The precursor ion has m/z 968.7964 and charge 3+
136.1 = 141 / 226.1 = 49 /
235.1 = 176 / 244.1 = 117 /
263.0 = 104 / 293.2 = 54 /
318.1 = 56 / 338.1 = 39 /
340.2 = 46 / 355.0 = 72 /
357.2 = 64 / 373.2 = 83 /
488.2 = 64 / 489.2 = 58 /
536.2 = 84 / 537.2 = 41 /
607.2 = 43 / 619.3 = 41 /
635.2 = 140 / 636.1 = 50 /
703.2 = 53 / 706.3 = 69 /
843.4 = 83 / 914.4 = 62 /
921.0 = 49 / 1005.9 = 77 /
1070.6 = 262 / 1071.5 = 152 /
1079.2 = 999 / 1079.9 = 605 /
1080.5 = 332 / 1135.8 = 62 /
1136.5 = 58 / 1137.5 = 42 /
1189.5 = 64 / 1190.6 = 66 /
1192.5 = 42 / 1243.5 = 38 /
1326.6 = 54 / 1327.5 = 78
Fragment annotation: {"136.1": "immonium Y", "235.1": "a2", "244.1": "y2-NH3", "263.0": "b2", "318.1": "y3", "619.3": "y6", "635.2": "b5", "636.1": "b5 M+1", "706.3": "y7", "843.4": "y8", "914.4": "y9", "1070.6": "y20-NH3++", "1079.2": "y20++", "1189.5": "y11", "1326.6": "y12"}
Proposed sequence: VYENEIPGGQYTNLHFQAHSMGLGNK
How sure: good, 90%
PTMs: none; Chemical formula: C128H190N36O40S; Share of listed intensity explained: 51%; Cleavages seen: 10 of 25; Measured neutral mass: 2903.367 Da; Specificity: one end was not made by the enzyme

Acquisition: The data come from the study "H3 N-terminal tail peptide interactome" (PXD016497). Material from Xenopus laevis was analysed. Sample conditions: material: egg extract; extract: biotinylated H3.3 N-terminal tail peptide pull-down, streptavidin beads. Proteins were cut into peptides with trypsin. Acquisition: HCD on Orbitrap Fusion. MS2 resolution: low (0.5 m/z tolerance).